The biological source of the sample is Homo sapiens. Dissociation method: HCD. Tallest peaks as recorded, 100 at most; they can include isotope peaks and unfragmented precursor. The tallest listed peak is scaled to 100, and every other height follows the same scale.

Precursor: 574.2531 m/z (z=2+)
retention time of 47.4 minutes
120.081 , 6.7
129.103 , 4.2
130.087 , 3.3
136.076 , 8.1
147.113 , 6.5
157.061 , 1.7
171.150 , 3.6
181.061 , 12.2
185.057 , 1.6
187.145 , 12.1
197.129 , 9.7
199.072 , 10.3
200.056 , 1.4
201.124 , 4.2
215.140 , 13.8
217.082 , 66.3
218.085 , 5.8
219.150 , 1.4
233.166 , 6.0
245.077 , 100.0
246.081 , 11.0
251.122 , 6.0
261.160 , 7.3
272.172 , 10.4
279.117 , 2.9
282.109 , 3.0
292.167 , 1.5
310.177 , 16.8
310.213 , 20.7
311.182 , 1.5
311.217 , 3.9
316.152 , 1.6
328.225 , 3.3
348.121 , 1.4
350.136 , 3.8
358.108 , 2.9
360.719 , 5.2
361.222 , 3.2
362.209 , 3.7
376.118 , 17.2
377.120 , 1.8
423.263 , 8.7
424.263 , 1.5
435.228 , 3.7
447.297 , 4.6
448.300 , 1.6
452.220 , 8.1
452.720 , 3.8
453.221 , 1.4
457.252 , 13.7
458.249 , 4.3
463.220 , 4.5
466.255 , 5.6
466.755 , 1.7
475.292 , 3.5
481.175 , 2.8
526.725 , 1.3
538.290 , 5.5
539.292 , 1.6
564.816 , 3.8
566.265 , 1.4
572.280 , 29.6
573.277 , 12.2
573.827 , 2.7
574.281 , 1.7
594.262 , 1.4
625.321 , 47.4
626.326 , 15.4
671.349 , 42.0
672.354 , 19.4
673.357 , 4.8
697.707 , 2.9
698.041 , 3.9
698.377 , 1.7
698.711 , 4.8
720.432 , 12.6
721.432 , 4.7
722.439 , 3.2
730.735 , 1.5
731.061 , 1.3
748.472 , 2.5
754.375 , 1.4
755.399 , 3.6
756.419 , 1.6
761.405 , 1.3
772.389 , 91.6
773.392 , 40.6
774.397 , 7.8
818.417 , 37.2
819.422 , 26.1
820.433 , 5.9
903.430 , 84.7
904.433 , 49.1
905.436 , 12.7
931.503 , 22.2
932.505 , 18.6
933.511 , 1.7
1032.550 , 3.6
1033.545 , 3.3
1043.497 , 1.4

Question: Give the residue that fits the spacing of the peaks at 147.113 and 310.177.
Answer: Here the gap is 163.064, a match for tyrosine (Y) with its residue mass of 163.063.

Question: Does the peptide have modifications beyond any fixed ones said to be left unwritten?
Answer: No modifications to list.

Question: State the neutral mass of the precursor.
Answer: Mass (neutral) 1146.492 Da, computed as (m/z − 1.00728) × 2.

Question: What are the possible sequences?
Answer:
1. DEMFSDIYK, probability 99%

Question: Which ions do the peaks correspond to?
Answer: 120.081 F immonium, 129.103 y1-H2O, 130.087 y1-NH3, 136.076 Y immonium, 147.113 y1, 217.082 a2, 218.085 a2 isotope, 245.077 b2, 246.081 b2 isotope, 251.122 internal MF-CO, 279.117 internal MF, 292.167 y2-H2O, 310.177 y2, 311.182 y2 isotope, 316.152 internal SDI, 348.121 a3, 350.136 internal FSD, 358.108 b3-H2O, 376.118 b3, 377.120 b3 isotope, 423.263 y3, 424.263 y3 isotope, 452.220 y7²⁺, 452.720 y7²⁺ isotope, 453.221 y7²⁺ 2nd isotope, 463.220 internal FSDI, 481.175 internal MFSD, 538.290 y4, 539.292 y4 isotope, 625.321 y5, 626.326 y5 isotope, 754.375 y6-H2O, 772.389 y6, 773.392 y6 isotope, 774.397 y6 2nd isotope, 903.430 y7, 904.433 y7 isotope, 905.436 y7 2nd isotope

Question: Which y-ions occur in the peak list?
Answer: y1, y2, y3, y4, y5, y6 and y7.